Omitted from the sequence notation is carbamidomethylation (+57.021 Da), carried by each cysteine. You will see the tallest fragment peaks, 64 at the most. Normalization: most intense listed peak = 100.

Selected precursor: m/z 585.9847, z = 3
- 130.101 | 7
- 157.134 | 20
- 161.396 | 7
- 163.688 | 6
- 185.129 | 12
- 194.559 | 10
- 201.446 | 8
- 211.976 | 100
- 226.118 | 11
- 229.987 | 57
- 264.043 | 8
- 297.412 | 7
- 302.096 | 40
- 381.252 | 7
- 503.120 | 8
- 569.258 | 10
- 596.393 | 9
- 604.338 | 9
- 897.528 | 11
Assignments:
a2: 157.134
b2: 185.129
y9: 897.528
y6: 604.338
Matches: {"AIFASGSPQPPVTLASGR": 0.60}
Measured neutral mass: 1754.932 Da

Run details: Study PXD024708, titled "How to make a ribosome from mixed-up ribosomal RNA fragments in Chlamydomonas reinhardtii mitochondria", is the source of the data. Organism of origin: Chlamydomonas reinhardtii. The protease here was trypsin. Instrument | Q Exactive.